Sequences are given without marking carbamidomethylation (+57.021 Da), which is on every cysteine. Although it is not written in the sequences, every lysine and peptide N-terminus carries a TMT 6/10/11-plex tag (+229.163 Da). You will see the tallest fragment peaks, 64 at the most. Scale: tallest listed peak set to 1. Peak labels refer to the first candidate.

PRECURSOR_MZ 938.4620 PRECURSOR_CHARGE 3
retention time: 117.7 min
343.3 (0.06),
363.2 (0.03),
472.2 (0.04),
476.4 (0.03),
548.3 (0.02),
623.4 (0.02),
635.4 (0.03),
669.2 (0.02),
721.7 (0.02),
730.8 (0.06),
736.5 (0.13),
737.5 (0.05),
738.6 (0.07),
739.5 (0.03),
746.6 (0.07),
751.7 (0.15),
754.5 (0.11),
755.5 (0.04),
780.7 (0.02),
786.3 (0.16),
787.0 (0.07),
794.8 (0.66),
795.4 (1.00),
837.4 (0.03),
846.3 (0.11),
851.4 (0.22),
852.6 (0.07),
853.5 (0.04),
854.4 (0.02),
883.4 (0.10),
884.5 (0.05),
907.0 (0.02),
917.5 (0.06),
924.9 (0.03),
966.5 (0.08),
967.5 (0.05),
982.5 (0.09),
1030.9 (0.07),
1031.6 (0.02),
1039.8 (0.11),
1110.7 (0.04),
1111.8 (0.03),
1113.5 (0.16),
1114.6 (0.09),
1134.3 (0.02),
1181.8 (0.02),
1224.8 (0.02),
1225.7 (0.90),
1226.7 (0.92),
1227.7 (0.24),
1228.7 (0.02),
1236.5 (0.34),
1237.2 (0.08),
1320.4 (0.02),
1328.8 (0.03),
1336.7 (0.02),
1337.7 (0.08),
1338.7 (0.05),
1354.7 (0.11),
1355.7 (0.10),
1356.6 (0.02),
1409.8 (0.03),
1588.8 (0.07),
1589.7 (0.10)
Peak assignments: y5 (548.3) | y6 +S (635.4) | y7 +T (736.5) | y8 +D (851.4) | y9 +D (966.5) | y10 +F (1113.5) | y11 +L (1226.7) | y12 +Q (1354.7) | y13^2+ +H (746.6) | y14 +P (1588.8) | y23^2+ (1236.5) | b1 +I (343.3) | b5 (754.5) | b9 (1110.7) | b10 +D (1225.7) | b17^2+ (1039.8) | b23^2+ (1320.4) | y12-H2O (1336.7) | y12-NH3 (1337.7) | y14^2+ or b13^2+ (794.8) | b5 M+1 (755.5) | y9 M+1 (967.5) | b9 M+1 (1111.8) | y10 M+1 (1114.6) | y11 M+1 (1227.7) | y12-NH3 M+1 (1338.7) | y12 M+1 (1355.7)
ID: IPVSQPGMADPHQLFDDTSSAQSR (confidence 99%)
Mods: only the fixed ones
Monoisotopic mass: 2812.3653 Da
Precursor error: -0.4 ppm
Bond coverage: 14 of 23
Protein match: Protein YIF1B (YIF1B, Q5BJH7)
Residues: 25-48
Protein's organism: Homo sapiens
Observed mass: 2812.364 Da
Order not shown by the fragments: P2-Q5, P6-A9, S20-S23

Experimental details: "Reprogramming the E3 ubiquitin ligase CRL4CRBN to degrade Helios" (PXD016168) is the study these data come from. The biological material was derived from Homo sapiens. Sample details: run type: fraction series; strain: Jurkat; material: cells; health: T-cell acute lymphoblastic leukemia cell line; time: 4 hours; tmt channels: vehicle (DMSO) x3, ALV1 1 µM, ALV2 1 µM; fraction: 22. Proteins were cut into peptides with trypsin. How were the spectra acquired? On Orbitrap Fusion Lumos, using CID. The fragment scans are low resolution (about ±0.5 m/z).